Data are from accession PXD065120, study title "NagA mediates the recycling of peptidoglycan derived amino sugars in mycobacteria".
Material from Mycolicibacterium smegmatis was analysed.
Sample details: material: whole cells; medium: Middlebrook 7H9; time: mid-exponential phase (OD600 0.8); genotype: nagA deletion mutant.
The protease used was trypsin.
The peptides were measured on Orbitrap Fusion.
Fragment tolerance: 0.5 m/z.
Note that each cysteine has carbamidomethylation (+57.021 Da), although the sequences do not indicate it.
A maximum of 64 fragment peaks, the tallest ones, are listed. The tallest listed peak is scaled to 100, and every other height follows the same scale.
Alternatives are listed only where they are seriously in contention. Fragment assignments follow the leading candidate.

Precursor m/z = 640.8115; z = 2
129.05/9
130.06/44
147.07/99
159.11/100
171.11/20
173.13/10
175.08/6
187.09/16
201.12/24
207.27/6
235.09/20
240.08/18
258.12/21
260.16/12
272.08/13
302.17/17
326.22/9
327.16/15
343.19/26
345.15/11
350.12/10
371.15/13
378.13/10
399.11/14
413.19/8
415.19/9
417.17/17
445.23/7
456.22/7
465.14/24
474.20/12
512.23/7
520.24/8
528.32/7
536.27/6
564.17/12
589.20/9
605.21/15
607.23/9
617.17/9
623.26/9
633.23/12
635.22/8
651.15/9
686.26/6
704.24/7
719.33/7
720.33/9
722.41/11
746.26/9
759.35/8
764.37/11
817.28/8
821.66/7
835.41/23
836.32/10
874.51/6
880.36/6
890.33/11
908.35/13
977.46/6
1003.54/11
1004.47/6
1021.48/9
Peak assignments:
147.07  y2
260.16  y3
201.12  b2
258.12  b3
371.15  b4
605.21  b6
720.33  b7
835.41  b8
1021.48  b9
129.05  y2-H2O
130.06  y2-NH3
240.08  b3-H2O
817.28  b8-H2O
1003.54  b9-H2O
173.13  a2
343.19  a4
159.11  imm. W
836.32  b8 isotope
Candidate sequences: {"ISGLSFDDWIGA": 0.99}
Modified residues: none; Molecular formula: C59H85N13O19; Mass error: -0.0 ppm; Matched intensity: 49%; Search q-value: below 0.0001; Source protein: Phosphoribosylaminoimidazole-succinocarboxamide synthase (purC, A0R4I0); Protein positions: 288-299; Protein's organism: Mycolicibacterium smegmatis; Residues whose order the peaks leave open: I1-S2, S5-F6, G11-A12